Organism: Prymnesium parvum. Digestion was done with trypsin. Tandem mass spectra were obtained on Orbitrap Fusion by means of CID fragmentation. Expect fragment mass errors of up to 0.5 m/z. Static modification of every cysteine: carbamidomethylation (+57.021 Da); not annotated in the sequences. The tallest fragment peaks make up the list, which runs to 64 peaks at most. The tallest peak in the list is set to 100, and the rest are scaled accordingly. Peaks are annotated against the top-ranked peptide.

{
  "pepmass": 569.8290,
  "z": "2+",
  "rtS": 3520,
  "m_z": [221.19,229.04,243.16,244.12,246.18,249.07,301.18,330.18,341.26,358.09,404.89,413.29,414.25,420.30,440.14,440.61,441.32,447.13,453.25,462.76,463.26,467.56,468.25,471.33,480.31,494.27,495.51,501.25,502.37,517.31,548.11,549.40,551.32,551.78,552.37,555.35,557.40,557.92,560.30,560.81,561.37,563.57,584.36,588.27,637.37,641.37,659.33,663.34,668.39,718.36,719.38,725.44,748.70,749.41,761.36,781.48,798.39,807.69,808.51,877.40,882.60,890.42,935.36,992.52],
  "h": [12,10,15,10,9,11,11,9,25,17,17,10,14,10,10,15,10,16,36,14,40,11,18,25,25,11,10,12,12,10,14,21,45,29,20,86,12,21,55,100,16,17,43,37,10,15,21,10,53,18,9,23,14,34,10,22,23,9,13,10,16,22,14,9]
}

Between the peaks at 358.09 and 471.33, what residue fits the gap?
The step is 113.24; leucine or isoleucine (L/I) has residue mass 113.08 and matches it.

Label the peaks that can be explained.
555.35 = y5, 668.39 = y6, 781.48 = y7, 882.60 = y8, 358.09 = b4, 471.33 = b5, 584.36 = b6, 341.26 = b4-NH3, 453.25 = b5-H2O, 663.34 = b7-H2O, 330.18 = a4, 560.81 = precursor-H2O^2

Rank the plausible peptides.
NAATILPPVSR
Reliability: very strong

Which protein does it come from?
C2 domain-containing protein (AB1Y20_000837, A0AB34K7U2), residues 902 to 912.

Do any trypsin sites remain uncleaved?
No.

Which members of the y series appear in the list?
y5, y6, y7 and y8.